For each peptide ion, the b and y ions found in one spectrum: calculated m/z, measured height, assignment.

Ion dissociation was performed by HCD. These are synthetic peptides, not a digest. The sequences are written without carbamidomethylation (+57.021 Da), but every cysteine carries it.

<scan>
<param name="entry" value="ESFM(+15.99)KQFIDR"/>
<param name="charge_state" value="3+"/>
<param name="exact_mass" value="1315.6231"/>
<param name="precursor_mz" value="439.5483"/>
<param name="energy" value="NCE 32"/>
<peak_mz>175.119 202.119 217.082 275.653 290.146 403.230 403.730 477.247 511.186 550.298 550.781 594.298 678.357 767.339 806.452 953.487</peak_mz>
<y>999 20 40 30 719 989 200 170 10 899 60 50 390 10 210 20</y>
<assignment>"y1" "y3(2+)" "b2" "y4(2+)" "y2" "y3" "y6(2+)" "y7(2+)" "b4" "y4" "y8(2+)" "y9(2+)" "y5" "b6" "y6" "y7"</assignment>
</scan>

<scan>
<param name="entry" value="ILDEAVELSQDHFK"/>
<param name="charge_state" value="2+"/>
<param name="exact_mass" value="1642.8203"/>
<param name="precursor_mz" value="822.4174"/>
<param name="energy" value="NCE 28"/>
<peak_mz>147.113 227.175 294.181 342.202 431.240 471.245 502.246 542.282 546.267 551.780 587.299 641.350 651.820 674.326 709.333 761.358 765.875 770.393 874.442 883.477 970.509 1003.484 1102.553 1173.590 1213.595 1302.632 1350.654 1417.659 1497.722 1530.743</peak_mz>
<y>80 380 180 410 290 220 10 400 180 50 70 220 150 180 470 809 270 230 579 70 10 999 699 380 10 140 50 450 30 20</y>
<assignment>"y1" "b2" "y2" "b3" "y3" "b4" "y8(2+)" "b5" "y4" "y9(2+)" "y10(2+)" "b6" "y11(2+)" "y5" "y12(2+)" "y6" "y13(2+)" "b7" "y7" "b8" "b9" "y8" "y9" "y10" "b11" "y11" "b12" "y12" "b13" "y13"</assignment>
</scan>

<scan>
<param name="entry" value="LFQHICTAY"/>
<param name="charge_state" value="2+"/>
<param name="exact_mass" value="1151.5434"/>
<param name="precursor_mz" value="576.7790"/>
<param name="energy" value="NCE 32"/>
<peak_mz>182.081 253.118 261.160 320.184 354.166 389.218 400.200 450.723 526.277 639.361 764.340 799.392 892.398 900.440 971.477 1039.467</peak_mz>
<y>999 210 90 30 10 60 50 20 460 400 30 190 20 160 100 20</y>
<assignment>"y1" "y2" "b2" "b5(2+)" "y3" "b3" "b6(2+)" "b7(2+)" "b4" "b5" "y6" "b6" "y7" "b7" "b8" "y8"</assignment>
</scan>

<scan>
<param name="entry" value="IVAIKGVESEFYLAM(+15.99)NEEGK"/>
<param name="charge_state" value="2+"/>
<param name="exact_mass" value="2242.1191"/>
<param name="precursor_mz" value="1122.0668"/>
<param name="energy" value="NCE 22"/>
<peak_mz>284.197 397.281 525.376 582.397 681.466 723.298 794.335 810.508 907.419 923.930 980.472 1015.991 1020.503 1026.583 1070.482 1173.651 1217.551 1336.715 1433.625 1449.799 1520.836 1562.668 1661.736 1718.758</peak_mz>
<y>509 779 450 390 480 380 839 739 430 669 589 589 360 380 829 609 270 330 350 999 380 390 270 779</y>
<assignment>"b3" "b4" "b5" "b6" "b7" "y6" "y7" "b8" "y8" "y16(2+)" "y17(2+)" "y18(2+)" "b18(2+)" "b10" "y9" "b11" "y10" "b12" "y12" "b13" "b14" "y13" "y14" "y15"</assignment>
</scan>

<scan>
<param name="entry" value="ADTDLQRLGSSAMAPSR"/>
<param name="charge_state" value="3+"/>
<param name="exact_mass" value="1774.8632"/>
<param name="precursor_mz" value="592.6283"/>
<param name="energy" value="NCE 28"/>
<peak_mz>175.119 187.071 281.144 288.119 359.204 400.698 403.146 430.241 516.230 529.267 561.281 566.798 630.828 632.318 673.822 687.370 719.350 744.883 757.867 795.407 800.390 806.383 852.920 863.404 1057.527 1215.596</peak_mz>
<y>86 327 34 86 396 34 52 465 52 52 723 327 740 224 52 775 224 740 52 999 155 52 241 207 52 52</y>
<assignment>"y1" "b2" "y5(2+)" "b3" "y3" "b7(2+)" "b4" "y4" "b5" "b10(2+)" "y5" "y11(2+)" "y12(2+)" "y6" "b13(2+)" "y13(2+)" "y7" "y14(2+)" "b15(2+)" "y15(2+)" "b7" "y8" "y16(2+)" "y9" "b10" "b12"</assignment>
</scan>